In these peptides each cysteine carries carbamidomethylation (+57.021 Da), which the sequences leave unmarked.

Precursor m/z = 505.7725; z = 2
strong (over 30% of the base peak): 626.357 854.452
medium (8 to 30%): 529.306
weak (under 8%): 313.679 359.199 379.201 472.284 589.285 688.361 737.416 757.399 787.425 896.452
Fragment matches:
m/z 359.199: y3 +PSR
m/z 472.284: y4 +L
m/z 529.306: y5 +G
m/z 626.357: y6 +P
m/z 313.679: y6²⁺
m/z 757.399: y7 +M
m/z 379.201: y7²⁺
m/z 854.452: y8 +P
Proposed sequence: GVPMPGLPSR (confident, 99%)
Molecular formula: C44H75N13O12S | Calculated mass: 1009.5379 Da | Explained intensity: 93% | Bond coverage: 6 of 9 | Protein: Actin binding protein (PDIGIT_LOCUS5228, A0A9W4XHU7) | Species: Periconia digitata | Residues the ladder does not order: G1-V2, P8-R10

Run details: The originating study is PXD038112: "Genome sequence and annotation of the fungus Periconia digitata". The sample originates from Periconia digitata. The sample was digested using trypsin. The instrument was timsTOF Pro.